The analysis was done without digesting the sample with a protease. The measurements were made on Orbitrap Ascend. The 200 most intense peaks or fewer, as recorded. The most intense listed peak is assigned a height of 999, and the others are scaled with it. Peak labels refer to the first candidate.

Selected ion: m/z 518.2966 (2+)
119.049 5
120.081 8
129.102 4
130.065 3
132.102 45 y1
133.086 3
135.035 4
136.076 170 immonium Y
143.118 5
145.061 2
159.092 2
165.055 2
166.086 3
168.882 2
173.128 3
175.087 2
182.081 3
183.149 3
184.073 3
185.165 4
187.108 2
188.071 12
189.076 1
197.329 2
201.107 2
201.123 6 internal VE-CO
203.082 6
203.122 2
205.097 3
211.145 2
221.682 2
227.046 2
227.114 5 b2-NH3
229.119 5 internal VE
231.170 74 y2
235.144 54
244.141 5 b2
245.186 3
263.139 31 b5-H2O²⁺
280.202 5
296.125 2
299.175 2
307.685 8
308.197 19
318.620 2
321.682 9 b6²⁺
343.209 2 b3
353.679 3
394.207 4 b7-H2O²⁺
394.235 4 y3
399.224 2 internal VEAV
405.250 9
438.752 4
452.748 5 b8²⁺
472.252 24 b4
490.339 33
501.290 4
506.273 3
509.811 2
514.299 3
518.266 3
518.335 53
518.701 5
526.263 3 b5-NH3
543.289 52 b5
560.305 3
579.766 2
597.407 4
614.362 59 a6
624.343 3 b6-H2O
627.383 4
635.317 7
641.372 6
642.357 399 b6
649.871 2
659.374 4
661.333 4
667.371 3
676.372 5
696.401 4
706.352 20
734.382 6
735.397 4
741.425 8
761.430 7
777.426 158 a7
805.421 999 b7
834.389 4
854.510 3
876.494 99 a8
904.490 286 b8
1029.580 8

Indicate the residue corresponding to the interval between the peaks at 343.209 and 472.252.
A difference of 129.043 is observed; it matches glutamate (E), residue mass 129.043.

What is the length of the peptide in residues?
Residue count: 9.

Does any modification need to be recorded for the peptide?
No modifications to list.

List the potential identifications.
SRVEAVYVL 0.99

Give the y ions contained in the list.
y1, y2 and y3.